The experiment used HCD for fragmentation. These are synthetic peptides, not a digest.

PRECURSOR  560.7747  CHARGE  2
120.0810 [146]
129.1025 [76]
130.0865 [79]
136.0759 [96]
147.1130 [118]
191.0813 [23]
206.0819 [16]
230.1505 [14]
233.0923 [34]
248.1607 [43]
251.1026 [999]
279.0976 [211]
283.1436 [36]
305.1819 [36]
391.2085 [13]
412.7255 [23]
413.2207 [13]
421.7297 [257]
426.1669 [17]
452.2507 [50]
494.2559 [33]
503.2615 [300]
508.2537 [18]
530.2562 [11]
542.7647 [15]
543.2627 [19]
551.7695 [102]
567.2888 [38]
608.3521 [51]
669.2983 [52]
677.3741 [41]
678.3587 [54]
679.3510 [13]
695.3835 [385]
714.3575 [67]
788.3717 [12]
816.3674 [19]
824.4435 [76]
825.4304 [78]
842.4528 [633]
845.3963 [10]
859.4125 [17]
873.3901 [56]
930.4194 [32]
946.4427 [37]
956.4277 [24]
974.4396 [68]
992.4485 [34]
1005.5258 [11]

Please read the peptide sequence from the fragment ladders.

The neutral mass of the precursor (m/z 560.7747, 2+) is 1119.535 Da.

y ladder as read from the C-terminus, with water plus a proton (19.018) as the base:
y1 147.1130: +128.0952 = K
y2 248.1607: +101.0477 = T
y3 305.1819: +57.0212 = G
y4 452.2507: +147.0688 = F
y5 608.3521: +156.1014 = R
y6 695.3835: +87.0314 = S
y7 842.4528: +147.0693 = F
MH+ exceeds the last y ion by 278.09, corresponding to tentatively D + Y, or F + M, or M + M(+15.99), order unknown

b ions, from the N-terminus, starting at a proton (1.007):
b2 279.0976: +278.0903 = tentatively D + Y, or F + M, or M + M(+15.99), order unknown
b3 426.1669: +147.0693 = F
b5 669.2983: +243.1314 = tentatively D + K, or R + S, order unknown
b6 816.3674: +147.0691 = F
b7 873.3901: +57.0227 = G
b8 974.4396: +101.0495 = T
From: last b ion; to: whole peptide (MH+ - H2O); difference: 128.09 = K

Sequence with mass gaps: <gap 278.0903>FSRFGTK.

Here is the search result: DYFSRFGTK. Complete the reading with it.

Gap 278.0903 -> DY (278.090)
Calculated mass 1119.535 Da; observed 1119.535 Da.

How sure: firm, 99%
Peak identities: 120.0810 imm F | 129.1025 y1-H2O | 130.0865 y1-NH3 | 136.0759 imm Y | 147.1130 y1 | 230.1505 y2-H2O | 248.1607 y2 | 251.1026 a2 | 279.0976 b2 | 305.1819 y3 | 391.2085 internal-FSR | 412.7255 y7-H2O 2+ | 413.2207 y7-NH3 2+ | 421.7297 y7 2+ | 426.1669 b3 | 452.2507 y4 | 494.2559 y8-H2O 2+ | 503.2615 y8 2+ | 551.7695 p-H2O 2+ | 608.3521 y5 | 669.2983 b5 | 677.3741 y6-H2O | 678.3587 y6-NH3 | 695.3835 y6 | 788.3717 a6 | 816.3674 b6 | 824.4435 y7-H2O | 825.4304 y7-NH3 | 842.4528 y7 | 845.3963 a7 | 873.3901 b7 | 946.4427 a8 | 956.4277 b8-H2O | 974.4396 b8